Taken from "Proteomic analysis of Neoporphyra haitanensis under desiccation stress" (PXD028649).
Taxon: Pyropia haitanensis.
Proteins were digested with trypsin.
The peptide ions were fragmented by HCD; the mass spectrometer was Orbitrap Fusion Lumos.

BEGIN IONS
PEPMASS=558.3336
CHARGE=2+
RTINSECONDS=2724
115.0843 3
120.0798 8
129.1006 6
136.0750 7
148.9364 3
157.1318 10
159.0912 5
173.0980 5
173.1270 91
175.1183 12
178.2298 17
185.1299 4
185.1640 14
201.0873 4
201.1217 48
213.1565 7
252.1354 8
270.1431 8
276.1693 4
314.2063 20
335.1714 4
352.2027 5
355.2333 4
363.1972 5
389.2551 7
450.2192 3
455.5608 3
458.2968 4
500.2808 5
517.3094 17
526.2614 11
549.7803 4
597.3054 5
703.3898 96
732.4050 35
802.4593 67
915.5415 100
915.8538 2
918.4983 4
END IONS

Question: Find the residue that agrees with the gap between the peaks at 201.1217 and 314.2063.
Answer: The residue matching the gap of 113.0846 is leucine or isoleucine (L/I), residue mass 113.0841.

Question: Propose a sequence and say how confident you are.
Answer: {"TVIVWQLTR": "firm"}

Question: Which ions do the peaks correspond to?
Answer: 159.0912 is Imm-W; 173.1270 is a2; 175.1183 is y1; 201.1217 is b2; 276.1693 is y2; 314.2063 is b3; 352.2027 is y5++; 389.2551 is y3; 500.2808 is y4-NH3; 517.3094 is y4; 703.3898 is y5; 802.4593 is y6; 915.5415 is y7

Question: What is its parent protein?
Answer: Uncharacterized protein (I4F81_001190, A0ACC3BLG3, Pyropia yezoensis), residues 39 to 47.